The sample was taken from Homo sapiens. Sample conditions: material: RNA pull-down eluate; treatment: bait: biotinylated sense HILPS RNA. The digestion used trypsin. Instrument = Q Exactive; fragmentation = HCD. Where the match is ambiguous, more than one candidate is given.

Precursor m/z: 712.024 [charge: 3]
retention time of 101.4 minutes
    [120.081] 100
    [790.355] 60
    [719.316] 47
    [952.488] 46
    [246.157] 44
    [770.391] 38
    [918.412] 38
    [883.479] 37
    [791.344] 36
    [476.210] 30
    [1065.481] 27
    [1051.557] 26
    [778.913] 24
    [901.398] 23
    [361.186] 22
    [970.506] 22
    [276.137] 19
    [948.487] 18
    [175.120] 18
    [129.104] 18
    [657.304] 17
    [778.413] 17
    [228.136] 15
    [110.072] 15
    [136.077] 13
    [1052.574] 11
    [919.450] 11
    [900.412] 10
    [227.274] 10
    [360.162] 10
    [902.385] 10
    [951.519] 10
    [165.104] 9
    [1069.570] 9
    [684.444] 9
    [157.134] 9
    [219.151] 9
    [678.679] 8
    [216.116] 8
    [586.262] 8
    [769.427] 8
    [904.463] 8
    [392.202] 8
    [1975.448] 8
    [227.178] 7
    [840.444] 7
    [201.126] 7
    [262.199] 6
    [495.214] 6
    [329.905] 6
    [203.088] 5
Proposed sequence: FSDHVALLSVFQAWD(+57.02)DAR (possible)
Observed mass: 2133.050 Da
Assigned peaks: 110.072 imm H; 120.081 imm F; 175.120 y1; 201.126 LS internal; 227.178 LL internal; 246.157 y2; 276.137 FQ internal; 360.162 y5²⁺; 361.186 y3; 586.262 b5; 657.304 b6; 719.316 y5; 770.391 b7; 790.355 y6; 883.479 b8; 918.412 y7; 952.488 b9-H2O; 970.506 b9; 1051.557 b10-H2O; 1065.481 y8; 1069.570 b10